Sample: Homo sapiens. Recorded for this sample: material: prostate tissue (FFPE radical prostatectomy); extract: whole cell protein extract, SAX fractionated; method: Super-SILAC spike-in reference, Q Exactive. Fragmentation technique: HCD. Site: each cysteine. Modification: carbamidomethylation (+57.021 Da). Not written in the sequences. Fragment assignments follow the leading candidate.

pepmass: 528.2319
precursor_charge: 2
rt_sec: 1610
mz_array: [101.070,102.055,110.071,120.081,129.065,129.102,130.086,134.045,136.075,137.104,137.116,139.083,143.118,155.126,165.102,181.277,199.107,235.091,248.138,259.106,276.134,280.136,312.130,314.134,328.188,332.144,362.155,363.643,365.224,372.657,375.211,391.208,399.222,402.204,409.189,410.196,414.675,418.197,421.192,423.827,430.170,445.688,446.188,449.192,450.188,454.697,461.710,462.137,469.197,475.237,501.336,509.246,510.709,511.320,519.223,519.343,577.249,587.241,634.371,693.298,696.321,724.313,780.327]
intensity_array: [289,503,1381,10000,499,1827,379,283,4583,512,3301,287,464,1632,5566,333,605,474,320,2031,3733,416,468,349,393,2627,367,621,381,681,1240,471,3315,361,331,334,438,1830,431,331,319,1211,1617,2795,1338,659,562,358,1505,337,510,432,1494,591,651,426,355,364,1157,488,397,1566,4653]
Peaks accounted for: [(134.045, "y1"), (235.091, "y2"), (332.144, "y3"), (469.197, "y4"), (693.298, "y6"), (780.327, "y7"), (454.697, "y8^2"), (276.134, "b2"), (724.313, "b6"), (461.710, "b8^2"), (314.134, "y3-18"), (445.688, "y8-18^2"), (446.188, "y8-17^2"), (259.106, "b2-17"), (248.138, "a2"), (696.321, "a6"), (519.223, "precursor-18^2"), (199.107, "internal-PT"), (312.130, "internal-SSH"), (362.155, "internal-SHH"), (101.070, "Imm-Q"), (110.071, "Imm-H"), (120.081, "Imm-F")]
Call: FQSSHHPTD
Confidence in the match: 0.99
Mods: none
Elemental formula: C45H62N14O16
Taxon: Homo sapiens
Observed mass: 1054.449 Da
Order not shown by the fragments: S4-H5